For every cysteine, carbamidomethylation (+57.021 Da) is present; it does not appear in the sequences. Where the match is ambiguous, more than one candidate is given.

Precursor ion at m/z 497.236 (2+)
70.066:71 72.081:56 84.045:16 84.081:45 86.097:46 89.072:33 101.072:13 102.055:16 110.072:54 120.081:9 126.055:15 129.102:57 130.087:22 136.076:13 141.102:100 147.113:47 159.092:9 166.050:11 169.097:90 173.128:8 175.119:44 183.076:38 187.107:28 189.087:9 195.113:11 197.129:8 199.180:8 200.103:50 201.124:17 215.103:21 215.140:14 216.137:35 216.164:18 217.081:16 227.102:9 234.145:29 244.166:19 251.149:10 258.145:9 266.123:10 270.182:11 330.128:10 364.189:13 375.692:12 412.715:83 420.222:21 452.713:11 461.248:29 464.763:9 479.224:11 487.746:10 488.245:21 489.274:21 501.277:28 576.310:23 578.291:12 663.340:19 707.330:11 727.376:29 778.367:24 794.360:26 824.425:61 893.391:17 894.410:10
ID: AQSESAWSK
Reliability: 0.99
Observed mass: 992.457 Da
Interpreted peaks:
70.066 71 ?
72.081 56 ?
84.045 16 Imm-E-H2O
84.081 45 Imm-K-NH3
86.097 46 ?
89.072 33 ?
101.072 13 Imm-Q
102.055 16 Imm-E
110.072 54 ?
120.081 9 ?
126.055 15 ?
129.102 57 y1-H2O+
130.087 22 y1-NH3+
136.076 13 ?
141.102 100 ?
147.113 47 y1+
159.092 9 Imm-W
166.050 11 ?
169.097 90 ?
173.128 8 ?
175.119 44 ?
183.076 38 b2-NH3+
187.107 28 ?
189.087 9 ?
195.113 11 ?
197.129 8 ?
199.180 8 ?
200.103 50 b2+
201.124 17 ?
215.103 21 ?
215.140 14 ?
216.137 35 y2-H2O+
216.164 18 ?
217.081 16 ?
227.102 9 ?
234.145 29 y2+
244.166 19 ?
251.149 10 ?
258.145 9 ?
266.123 10 ?
270.182 11 ?
330.128 10 ?
364.189 13 ?
375.692 12 ?
412.715 83 ?
420.222 21 y3+
452.713 11 y8-H2O++
461.248 29 ?
464.763 9 ?
479.224 11 ?
487.746 10 ?
488.245 21 ?
489.274 21 ?
501.277 28 ?
576.310 23 ?
578.291 12 y5+
663.340 19 ?
707.330 11 y6+
727.376 29 ?
778.367 24 ?
794.360 26 y7+
824.425 61 ?
893.391 17 ?
894.410 10 ?

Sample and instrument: Origin (species): Mus musculus. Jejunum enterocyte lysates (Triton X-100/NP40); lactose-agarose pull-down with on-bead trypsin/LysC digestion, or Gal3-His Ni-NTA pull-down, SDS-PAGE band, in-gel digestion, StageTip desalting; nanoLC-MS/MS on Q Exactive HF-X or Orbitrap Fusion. Sample conditions: strain: C57BL/6; material: jejunum enterocytes. Digest: trypsin. Precursors were fragmented using HCD.